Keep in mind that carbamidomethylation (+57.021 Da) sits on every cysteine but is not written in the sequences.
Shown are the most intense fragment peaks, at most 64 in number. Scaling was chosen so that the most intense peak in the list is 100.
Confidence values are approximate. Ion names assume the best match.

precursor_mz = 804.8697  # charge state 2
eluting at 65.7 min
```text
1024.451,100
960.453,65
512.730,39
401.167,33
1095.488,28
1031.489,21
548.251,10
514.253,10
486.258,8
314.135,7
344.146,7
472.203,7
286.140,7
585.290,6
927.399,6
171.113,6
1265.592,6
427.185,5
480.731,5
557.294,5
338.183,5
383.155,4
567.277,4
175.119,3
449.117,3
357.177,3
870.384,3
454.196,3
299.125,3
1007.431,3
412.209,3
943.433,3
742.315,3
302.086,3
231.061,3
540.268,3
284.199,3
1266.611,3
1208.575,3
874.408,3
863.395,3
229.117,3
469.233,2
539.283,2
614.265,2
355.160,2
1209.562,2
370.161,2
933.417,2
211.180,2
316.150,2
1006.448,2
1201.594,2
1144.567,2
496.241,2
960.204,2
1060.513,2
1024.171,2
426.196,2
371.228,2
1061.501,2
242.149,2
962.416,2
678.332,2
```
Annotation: y(1) at 175.119, y(2) at 338.183, y(4) at 614.265, y(5) at 742.315, y(6) at 870.384, y(7) at 927.399, y(8) at 1024.451, y(8)++ at 512.730, y(9) at 1095.488, y(9)++ at 548.251, y(10) at 1208.575, y(11) at 1265.592, b(2) at 231.061, b(3) at 344.146, b(4) at 401.167, b(5) at 514.253, b(6) at 585.290, y(8)-CH4SO at 960.453, y(8)-H2O at 1006.448, y(8)-NH3 at 1007.431, y(8)-CH4SO++ at 480.731, y(9)-CH4SO at 1031.489, y(11)-CH4SO at 1201.594, b(4)-H2O at 383.155, b(5)-H2O at 496.241, b(6)-H2O at 567.277, a(3) at 316.150, a(5) at 486.258, a(6) at 557.294, internal LG at 171.113, internal DL at 229.117, internal GLA at 242.149, internal LGL at 284.199, internal DLG at 286.140
Matches:
* DDLGLAPGQQM[+15.9949]EYR [0.99]
Modified residues: oxidation on M11
Formula: C67H105N19O25S
Monoisotopic mass: 1607.7250 Da
Precursor error: -0.1 ppm
Share of listed intensity explained: 83%
Protein match: Plectin/eS10 N-terminal domain-containing protein (RvY_09258-1, A0A1D1VAY3)
Protein positions: 131-144
Species: Ramazzottius varieornatus
Residues whose order the peaks leave open: M11-E12

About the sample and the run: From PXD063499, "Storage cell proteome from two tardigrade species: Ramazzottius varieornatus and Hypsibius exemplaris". Organisms in this study: Ramazzottius varieornatus and Hypsibius exemplaris. The peptides result from digestion with trypsin. The spectra come from Orbitrap Exploris 480, and fragmentation was by HCD.